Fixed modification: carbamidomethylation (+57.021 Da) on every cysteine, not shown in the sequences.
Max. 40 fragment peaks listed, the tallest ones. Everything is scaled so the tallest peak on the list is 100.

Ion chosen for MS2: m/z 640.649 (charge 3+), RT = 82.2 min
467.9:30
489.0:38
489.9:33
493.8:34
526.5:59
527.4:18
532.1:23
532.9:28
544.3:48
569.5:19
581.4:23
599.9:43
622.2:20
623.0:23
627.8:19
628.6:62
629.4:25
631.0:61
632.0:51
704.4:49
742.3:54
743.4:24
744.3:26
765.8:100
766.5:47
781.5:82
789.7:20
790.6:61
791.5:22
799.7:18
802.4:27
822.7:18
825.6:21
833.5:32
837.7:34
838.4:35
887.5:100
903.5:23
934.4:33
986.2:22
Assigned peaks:
  467.9 y8++
  493.8 b9++
  544.3 y5
  581.4 y10++
  599.9 b11-H2O++
  704.4 y6
  781.5 b14++
  833.5 y7
  887.5 b16++ or b8
  903.5 y16++
  934.4 y8
Hits: {"NGQTNIMQVTECNAIVK": "99%"}
Modifications: only the fixed ones
Monoisotopic mass: 1918.9241 Da
Matched intensity: 33%
Cleavages seen: 7 of 16
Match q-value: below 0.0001

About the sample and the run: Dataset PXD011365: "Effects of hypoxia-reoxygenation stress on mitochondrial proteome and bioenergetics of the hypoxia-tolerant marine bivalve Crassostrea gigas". The sample was taken from Magallana gigas. Proteins were proteolysed with trypsin. Fragmentation = CID. Fragment m/z values are accurate only to about 0.5.